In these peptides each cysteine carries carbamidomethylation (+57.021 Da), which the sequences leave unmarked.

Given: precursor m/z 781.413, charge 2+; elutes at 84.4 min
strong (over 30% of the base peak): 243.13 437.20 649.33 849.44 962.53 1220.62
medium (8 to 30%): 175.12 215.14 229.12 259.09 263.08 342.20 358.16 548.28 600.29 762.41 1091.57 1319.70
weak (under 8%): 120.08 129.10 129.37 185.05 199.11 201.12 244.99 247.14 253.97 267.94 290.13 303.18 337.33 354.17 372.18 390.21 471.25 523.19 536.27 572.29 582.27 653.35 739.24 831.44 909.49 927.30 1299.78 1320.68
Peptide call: LEVEEISLTSASQR
Certainty: 0.99
PTMs: none
Molecular formula: C65H112N18O26
Explained intensity: 76%
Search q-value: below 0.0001
Observed mass: 1560.811 Da
Fragment assignments: y1 (175.12); y2 (303.18); y3 (390.21); y5 (548.28); y6 (649.33); y7 (762.41); y8 (849.44); y9 (962.53); y10 (1091.57); y11 (1220.62); b2 (243.13); b3 (342.20); b4 (471.25); b5 (600.29); y8-H2O (831.44); b5-H2O (582.27); a2 (215.14); a5 (572.29); internal IS (201.12); internal EV (229.12); internal EE (259.09); internal EVE (358.16); internal EEI (372.18)

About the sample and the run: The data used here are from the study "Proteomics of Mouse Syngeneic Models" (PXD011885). Organism: Mus musculus. Peptides were generated by digestion with trypsin. The spectra come from Q Exactive, and fragmentation was by HCD.